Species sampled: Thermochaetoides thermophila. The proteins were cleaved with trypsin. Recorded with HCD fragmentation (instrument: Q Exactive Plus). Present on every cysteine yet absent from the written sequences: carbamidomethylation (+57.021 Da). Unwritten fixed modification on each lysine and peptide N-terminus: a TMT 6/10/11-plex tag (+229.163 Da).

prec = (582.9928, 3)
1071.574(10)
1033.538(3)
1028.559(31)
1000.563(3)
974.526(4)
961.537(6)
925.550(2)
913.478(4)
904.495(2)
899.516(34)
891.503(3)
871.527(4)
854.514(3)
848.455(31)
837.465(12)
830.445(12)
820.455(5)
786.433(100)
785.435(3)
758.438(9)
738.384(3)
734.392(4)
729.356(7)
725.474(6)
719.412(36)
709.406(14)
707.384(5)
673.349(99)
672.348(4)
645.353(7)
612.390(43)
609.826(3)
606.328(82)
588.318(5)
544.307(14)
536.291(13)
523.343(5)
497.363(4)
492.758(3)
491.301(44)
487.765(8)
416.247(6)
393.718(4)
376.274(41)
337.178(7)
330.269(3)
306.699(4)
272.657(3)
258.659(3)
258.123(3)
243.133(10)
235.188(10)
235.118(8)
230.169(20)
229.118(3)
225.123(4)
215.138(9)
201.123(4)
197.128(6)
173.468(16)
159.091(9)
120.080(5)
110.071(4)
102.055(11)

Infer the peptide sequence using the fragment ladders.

For the precursor at m/z 582.9928 in charge state 3+, the neutral mass is 1745.957 Da.

y ions in order from the C-terminus, measured from water plus a proton (19.018):
y1 376.274: +357.256 = K(+229.16)
y2 491.301: +115.027 = D
y3 606.328: +115.027 = D
y4 719.412: +113.084 = L/I
y5 848.455: +129.043 = E
y6 961.537: +113.082 = L/I
From the final y ion to the full peptide (MH+): 785.43 = residues not identified by this step

b series, N-terminal residue first, counted from a proton (1.007):
b1 416.247: +415.240 = W with the terminal +229.16
b2 544.307: +128.060 = Q
b3 673.349: +129.042 = E
b4 786.433: +113.084 = L/I
b5 899.516: +113.083 = L/I
b6 1028.559: +129.043 = E

The spectrum matches WQELIELDDK, whose calculated mass is 1745.961 Da. Note that the steps do not separate L from I.

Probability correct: 0.99
Peak labels:
102.06  imm(E)
159.09  imm(W)
201.12  LD-CO internal
215.14  EL-CO internal
225.12  EL-H2O internal
229.12  LD internal
230.17  cleaved tag
243.13  EL internal
376.27  y1
416.25  b1
491.30  y2
544.31  b2
588.32  y3-H2O
606.33  y3
645.35  a3
673.35  b3
719.41  y4
758.44  a4
786.43  b4
830.45  y5-H2O
848.46  y5
871.53  a5
899.52  b5
961.54  y6
1000.56  a6
1028.56  b6